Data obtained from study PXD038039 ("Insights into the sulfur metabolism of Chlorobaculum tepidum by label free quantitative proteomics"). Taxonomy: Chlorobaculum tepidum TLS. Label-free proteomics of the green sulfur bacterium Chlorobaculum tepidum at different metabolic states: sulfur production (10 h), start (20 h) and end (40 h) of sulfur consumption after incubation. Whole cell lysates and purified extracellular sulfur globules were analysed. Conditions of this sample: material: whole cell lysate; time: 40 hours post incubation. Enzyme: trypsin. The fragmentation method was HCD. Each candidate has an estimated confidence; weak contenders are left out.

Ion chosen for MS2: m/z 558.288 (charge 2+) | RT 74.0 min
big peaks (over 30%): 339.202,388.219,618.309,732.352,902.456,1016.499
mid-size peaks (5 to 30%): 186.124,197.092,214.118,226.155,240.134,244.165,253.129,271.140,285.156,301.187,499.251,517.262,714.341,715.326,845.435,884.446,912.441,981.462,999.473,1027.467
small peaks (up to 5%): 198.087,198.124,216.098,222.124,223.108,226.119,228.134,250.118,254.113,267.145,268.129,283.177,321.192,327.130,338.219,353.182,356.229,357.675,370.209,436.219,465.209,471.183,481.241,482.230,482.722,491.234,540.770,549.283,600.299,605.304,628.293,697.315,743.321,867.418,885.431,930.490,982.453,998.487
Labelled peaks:
- 244.165: y2
- 301.187: y3
- 388.219: y4
- 517.262: y5
- 618.309: y6
- 732.352: y7
- 845.435: y8
- 902.456: y9
- 1016.499: y10
- 214.118: b2
- 271.140: b3
- 226.155: y2-H2O
- 283.177: y3-H2O
- 370.209: y4-H2O
- 499.251: y5-H2O
- 600.299: y6-H2O
- 714.341: y7-H2O
- 715.326: y7-NH3
- 357.675: y7-H2O²⁺
- 884.446: y9-H2O
- 885.431: y9-NH3
- 998.487: y10-H2O
- 999.473: y10-NH3
- 197.092: b2-NH3
- 253.129: b3-H2O
- 254.113: b3-NH3
- 481.241: b5-NH3
- 186.124: a2
- 549.283: p-H2O²⁺
- 198.087: int(NT-H2O)
- 216.098: int(NT)
- 228.134: int(LN)
- 285.156: int(NGL)
Rank 1: VNGLNTESGPK
Conf.: 99%
Mods: none; Formula: C46H78N14O18; Explained intensity: 81%; Protein: Bacteriochlorophyll a protein (fmoA, Q46393); Taxon: Chlorobaculum tepidum; Neutral mass: 1114.561 Da; Specificity: one end was not made by the enzyme; Order not shown by the fragments: P10-K11